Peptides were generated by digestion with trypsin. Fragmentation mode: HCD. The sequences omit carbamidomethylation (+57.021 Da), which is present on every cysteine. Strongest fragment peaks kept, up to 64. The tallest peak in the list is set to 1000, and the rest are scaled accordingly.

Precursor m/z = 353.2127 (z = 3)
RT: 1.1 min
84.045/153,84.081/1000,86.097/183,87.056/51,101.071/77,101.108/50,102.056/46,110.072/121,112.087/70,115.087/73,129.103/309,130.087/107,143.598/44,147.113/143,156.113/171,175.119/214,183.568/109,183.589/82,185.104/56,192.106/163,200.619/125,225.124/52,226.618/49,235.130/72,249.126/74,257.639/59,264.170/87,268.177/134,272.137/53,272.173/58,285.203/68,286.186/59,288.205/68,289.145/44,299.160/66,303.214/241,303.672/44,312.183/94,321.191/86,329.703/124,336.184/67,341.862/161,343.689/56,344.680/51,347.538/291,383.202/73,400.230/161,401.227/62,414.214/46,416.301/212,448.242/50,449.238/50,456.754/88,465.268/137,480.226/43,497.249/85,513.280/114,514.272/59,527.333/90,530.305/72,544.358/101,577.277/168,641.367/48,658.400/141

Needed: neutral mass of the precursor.
1056.616 Da, i.e. (m/z − 1.00728) × 3.

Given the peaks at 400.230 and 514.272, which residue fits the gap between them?
Here the gap is 114.042, a match for asparagine (N) with its residue mass of 114.043.

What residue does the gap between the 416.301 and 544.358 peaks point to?
Observed 128.057, residue mass 128.059, matched to glutamine (Q).

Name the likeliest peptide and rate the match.
KRN[Deamidated]NQIRK
Confidence in the match: 99%

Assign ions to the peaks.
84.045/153 imm Q-NH3,84.081/1000 imm K-NH3,86.097/183 imm L/I,87.056/51 imm N,101.071/77 imm Q,101.108/50 a1,102.056/46 unknown,110.072/121 unknown,112.087/70 imm R-NH3,115.087/73 unknown,129.103/309 y1-H2O,130.087/107 y1-NH3,143.598/44 y2-NH3^2,147.113/143 y1,156.113/171 unknown,175.119/214 unknown,183.568/109 unknown,183.589/82 unknown,185.104/56 unknown,192.106/163 b3-NH3^2,200.619/125 b3^2,225.124/52 unknown,226.618/49 unknown,235.130/72 unknown,249.126/74 b4-NH3^2,257.639/59 b4^2,264.170/87 y4-NH3^2,268.177/134 b2-NH3,272.137/53 int(RN[Deamidated]),272.173/58 unknown,285.203/68 b2,286.186/59 y2-NH3,288.205/68 unknown,289.145/44 unknown,299.160/66 unknown,303.214/241 y2,303.672/44 unknown,312.183/94 unknown,321.191/86 y5-NH3^2,329.703/124 y5^2,336.184/67 unknown,341.862/161 unknown,343.689/56 unknown,344.680/51 unknown,347.538/291 precursor-NH3^3,383.202/73 b3-NH3,400.230/161 b3,401.227/62 unknown,414.214/46 unknown,416.301/212 y3,448.242/50 unknown,449.238/50 unknown,456.754/88 y7-NH3^2,465.268/137 y7^2,480.226/43 unknown,497.249/85 b4-NH3,513.280/114 unknown,514.272/59 b4,527.333/90 y4-NH3,530.305/72 unknown,544.358/101 y4,577.277/168 unknown,641.367/48 y5-NH3,658.400/141 y5

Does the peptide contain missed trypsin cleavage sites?
3 in total, after K1, R2 and R7.

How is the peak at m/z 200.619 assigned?
The peak at m/z 200.619 is b3^2: the first 3 residues (KRN), charge 2+.

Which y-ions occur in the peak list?
y1, y2, y3, y4, y5 and y7.

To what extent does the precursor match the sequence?
Expected m/z 353.2124; deviation +1.0 ppm.